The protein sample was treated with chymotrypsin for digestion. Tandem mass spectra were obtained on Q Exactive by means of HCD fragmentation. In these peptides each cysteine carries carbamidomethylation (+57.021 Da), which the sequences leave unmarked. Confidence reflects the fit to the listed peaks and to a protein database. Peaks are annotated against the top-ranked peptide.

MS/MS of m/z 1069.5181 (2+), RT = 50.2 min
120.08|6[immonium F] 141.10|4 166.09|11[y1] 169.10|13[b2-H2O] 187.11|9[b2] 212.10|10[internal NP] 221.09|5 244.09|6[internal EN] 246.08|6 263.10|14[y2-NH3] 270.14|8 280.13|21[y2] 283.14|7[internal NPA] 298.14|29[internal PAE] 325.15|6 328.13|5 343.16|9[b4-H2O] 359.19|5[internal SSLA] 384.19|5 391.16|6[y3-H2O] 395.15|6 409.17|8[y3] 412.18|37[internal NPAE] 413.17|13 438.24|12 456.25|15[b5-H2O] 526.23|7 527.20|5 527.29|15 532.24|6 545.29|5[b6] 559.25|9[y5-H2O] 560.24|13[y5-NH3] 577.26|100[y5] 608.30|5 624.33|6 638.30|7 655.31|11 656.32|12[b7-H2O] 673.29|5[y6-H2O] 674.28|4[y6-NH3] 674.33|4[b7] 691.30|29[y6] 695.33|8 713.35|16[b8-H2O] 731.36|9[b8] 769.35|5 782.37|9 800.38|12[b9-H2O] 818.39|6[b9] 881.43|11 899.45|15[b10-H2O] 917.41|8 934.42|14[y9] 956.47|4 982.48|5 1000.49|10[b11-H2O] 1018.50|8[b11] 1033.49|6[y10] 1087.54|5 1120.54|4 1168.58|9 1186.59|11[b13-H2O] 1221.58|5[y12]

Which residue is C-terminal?
F = phenylalanine.

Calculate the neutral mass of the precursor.
The m/z less the proton mass (1.00728), all multiplied by 2, is 2137.022 Da.

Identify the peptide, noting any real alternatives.
SVSSLAEGSVTSVGSVNPAENF
Estimated probability: 99%
Runners-up: none

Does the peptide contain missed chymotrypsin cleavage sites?
1 altogether: after L5.

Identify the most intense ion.
The ion y5 gives the peak at m/z 577.26; it corresponds to the last 5 residues (PAENF), charge 1+.

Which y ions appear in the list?
y1, y2, y3, y5, y6, y9, y10 and y12.

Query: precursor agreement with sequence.
The deviation from the calculated m/z of 1069.5160 is +1.9 ppm.